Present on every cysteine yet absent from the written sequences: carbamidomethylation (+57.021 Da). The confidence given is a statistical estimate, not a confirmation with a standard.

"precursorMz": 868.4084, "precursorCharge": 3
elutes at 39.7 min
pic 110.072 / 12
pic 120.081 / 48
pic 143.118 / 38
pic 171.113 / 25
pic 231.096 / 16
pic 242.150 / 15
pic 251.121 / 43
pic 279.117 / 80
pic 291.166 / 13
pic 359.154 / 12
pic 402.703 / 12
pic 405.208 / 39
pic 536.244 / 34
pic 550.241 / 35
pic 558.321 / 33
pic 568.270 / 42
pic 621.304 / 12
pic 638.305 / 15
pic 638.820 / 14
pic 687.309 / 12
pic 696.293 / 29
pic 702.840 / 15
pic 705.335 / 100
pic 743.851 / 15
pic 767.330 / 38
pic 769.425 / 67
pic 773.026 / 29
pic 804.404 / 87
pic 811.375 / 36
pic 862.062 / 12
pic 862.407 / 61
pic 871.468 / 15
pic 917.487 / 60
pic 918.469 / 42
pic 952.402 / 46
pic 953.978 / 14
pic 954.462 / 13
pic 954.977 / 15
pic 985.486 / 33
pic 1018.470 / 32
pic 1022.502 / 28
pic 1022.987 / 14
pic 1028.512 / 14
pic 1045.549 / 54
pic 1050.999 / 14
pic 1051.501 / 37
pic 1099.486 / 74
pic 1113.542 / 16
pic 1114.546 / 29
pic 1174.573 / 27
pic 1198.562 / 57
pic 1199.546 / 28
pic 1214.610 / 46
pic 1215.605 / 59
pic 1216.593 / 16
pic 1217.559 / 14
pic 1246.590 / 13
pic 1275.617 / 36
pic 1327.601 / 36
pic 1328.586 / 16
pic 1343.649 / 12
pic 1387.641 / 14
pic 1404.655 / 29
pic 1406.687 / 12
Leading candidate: GIDSEGHAANFVETEQIVHYNGSK with an M+1 precursor (0.85); or another sequence or form (0.15)
PTMs: none
Calculated monoisotopic mass: 2601.2096 Da
Matched intensity: 64%
Protein match: Phosphatidylinositol-3-phosphatase SAC1 (SACM1L, Q9NTJ5)
Species: Homo sapiens
Residues the ladder does not order: G1-I2, S4-E5, A9-N10, G22-K24
Peak assignments: y6 (705.335) | y7 (804.404) | b11 (1099.486) | prec-NH3^3+ (862.407) | y8 (917.487) | b12 (1198.562) | y9 (1045.549) | immonium F (120.081) | b10 (952.402) | y5 (568.270) | y4 (405.208) | b8 (767.330) | a2 (143.118) | y19^2+ iso1 (1051.501) | y22^3+ (811.375) | y11 (1275.617) | b13 (1327.601) | b11^2+ (550.241) | y21^3+ (773.026) | b7 (696.293) | y12 (1404.655) | y18^2+ (1022.502) | y10 (1174.573) | b2 (171.113) | internal-ET (231.096) | internal-QI (242.150) | y12^2+ (702.840) | y13-NH3^2+ (743.851) | y9-NH3 (1028.512) | y12-NH3 (1387.641) | y17^2+ (953.978) | y19^2+ (1050.999) | y3 (291.166) | y7^2+ (402.703) | immonium H (110.072) | y6-H2O (687.309) | prec-H2O^3+ (862.062) | internal-TEQ (359.154)

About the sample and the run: Source organism: Homo sapiens. The peptides result from digestion with trypsin. Fragmentation used: HCD.